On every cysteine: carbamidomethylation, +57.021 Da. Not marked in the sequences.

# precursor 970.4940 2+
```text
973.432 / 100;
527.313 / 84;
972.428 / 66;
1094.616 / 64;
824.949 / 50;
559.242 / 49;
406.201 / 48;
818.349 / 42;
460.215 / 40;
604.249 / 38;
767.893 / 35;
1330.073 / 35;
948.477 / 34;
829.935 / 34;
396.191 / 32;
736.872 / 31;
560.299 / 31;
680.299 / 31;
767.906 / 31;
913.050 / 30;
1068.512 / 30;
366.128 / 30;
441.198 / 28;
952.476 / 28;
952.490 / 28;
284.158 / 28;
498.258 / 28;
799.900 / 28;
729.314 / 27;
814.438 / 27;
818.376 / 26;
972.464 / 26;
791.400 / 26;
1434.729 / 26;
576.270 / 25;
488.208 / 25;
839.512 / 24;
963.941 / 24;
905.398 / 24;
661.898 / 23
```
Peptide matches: not identified

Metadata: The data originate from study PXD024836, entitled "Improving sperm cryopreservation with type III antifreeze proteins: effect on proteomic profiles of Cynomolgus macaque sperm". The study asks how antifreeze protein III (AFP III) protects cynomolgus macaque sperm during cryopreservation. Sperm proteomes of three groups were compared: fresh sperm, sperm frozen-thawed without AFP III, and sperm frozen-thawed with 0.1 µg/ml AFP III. Sample details: organism: Macaca fascicularis; material: sperm. Enzyme: trypsin. Instrument | timsTOF Pro.